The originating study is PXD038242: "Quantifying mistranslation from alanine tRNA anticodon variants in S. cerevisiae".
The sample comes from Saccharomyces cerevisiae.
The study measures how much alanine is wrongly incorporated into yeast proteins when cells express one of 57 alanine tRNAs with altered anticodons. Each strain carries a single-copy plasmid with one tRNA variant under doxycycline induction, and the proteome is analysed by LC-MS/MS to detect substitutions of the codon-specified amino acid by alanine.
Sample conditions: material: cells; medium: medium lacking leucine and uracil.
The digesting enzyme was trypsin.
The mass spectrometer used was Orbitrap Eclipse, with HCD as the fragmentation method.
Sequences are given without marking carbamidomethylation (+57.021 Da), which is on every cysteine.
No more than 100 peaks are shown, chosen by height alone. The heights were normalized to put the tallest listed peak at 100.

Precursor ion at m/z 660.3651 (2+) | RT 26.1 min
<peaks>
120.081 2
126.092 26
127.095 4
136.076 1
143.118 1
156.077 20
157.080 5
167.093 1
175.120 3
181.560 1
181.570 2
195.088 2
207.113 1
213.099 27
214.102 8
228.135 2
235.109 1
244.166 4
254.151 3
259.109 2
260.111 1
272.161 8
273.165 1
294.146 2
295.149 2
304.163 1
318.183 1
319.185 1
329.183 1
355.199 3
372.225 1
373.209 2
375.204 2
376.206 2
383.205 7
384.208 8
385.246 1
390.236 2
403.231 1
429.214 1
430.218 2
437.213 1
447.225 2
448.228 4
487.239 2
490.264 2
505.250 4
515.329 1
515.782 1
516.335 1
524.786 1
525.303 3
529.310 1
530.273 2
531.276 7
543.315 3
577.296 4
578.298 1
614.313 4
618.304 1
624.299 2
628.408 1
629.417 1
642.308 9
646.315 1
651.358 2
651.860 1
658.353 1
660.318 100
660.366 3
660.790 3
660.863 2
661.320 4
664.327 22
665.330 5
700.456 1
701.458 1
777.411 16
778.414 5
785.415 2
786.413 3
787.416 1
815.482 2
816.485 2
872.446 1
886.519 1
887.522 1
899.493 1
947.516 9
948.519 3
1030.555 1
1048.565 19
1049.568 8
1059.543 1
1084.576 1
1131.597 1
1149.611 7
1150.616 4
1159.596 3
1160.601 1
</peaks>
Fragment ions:
K(ac)-NH3 immonium	126.092
K(ac)-NH3 immonium M+1	127.095
a1	143.118
y1	175.120
a2	244.166
b2-H2O	254.151
b2	272.161
b2 M+1	273.165
y2	304.163
b3-H2O	355.199
b3	373.209
internal TK(ac)I	385.246
y3	403.231
y4	490.264
y9-H2O++	515.782
y9++	524.786
b4-H2O	525.303
b4	543.315
y5	577.296
y5 M+1	578.298
y6-H2O	646.315
p-H2O++	651.358
p-H2O++ M+1	651.860
p++	660.366
p++ M+1	660.863
y6	664.327
y6 M+1	665.330
y7	777.411
y7 M+1	778.414
b8-H2O	899.493
y8	947.516
y8 M+1	948.519
y9-H2O	1030.555
y9	1048.565
y9 M+1	1049.568
y10-H2O	1131.597
y10	1149.611
y10 M+1	1150.616
Shortlist:
1. K(ac)TTK(ac)ISSSVER	0.90
Mods: acetylation on K1 and acetylation on K4 | Error: +4.8 ppm | Explained intensity: 40% | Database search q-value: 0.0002 | Species: Saccharomyces cerevisiae | Precursor neutral mass: 1318.716 Da | Order not fixed by the main ion series: none